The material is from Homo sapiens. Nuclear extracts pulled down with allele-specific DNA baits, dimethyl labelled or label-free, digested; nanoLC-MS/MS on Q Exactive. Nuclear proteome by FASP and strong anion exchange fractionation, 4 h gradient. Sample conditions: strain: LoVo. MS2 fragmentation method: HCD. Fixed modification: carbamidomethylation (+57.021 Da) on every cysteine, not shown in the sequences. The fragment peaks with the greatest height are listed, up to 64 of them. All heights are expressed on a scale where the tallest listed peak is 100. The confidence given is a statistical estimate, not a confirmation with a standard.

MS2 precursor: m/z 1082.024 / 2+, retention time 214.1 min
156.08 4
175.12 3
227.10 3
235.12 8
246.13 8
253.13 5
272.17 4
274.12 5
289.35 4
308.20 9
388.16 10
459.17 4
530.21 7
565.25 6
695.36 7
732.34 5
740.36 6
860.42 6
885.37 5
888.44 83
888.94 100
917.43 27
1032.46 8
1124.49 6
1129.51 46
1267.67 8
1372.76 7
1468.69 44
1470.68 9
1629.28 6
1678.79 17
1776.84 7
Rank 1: CLNPPLPEIPN[Deamidated]GEWLCPR
Match confidence: 99%
Competing matches: none close
Formula: C96H147N25O28S2 | Backbone bonds with an ion: 9 of 17 | Measured neutral mass: 2162.033 Da | Order taken from the database: C1-L2, P4-L6, P7-I9, E13-C16
Fragment ions: y1 175.12, y2 272.17, y6 860.42, y7 917.43, y8 1032.46, y9 1129.51, y9(2+) 565.25, y12 1468.69, y15(2+) 888.44, b2 274.12, b3 388.16, b6 695.36, a2 246.13, int. PE 227.10, int. PPL 308.20, y15(2+) isotope 888.94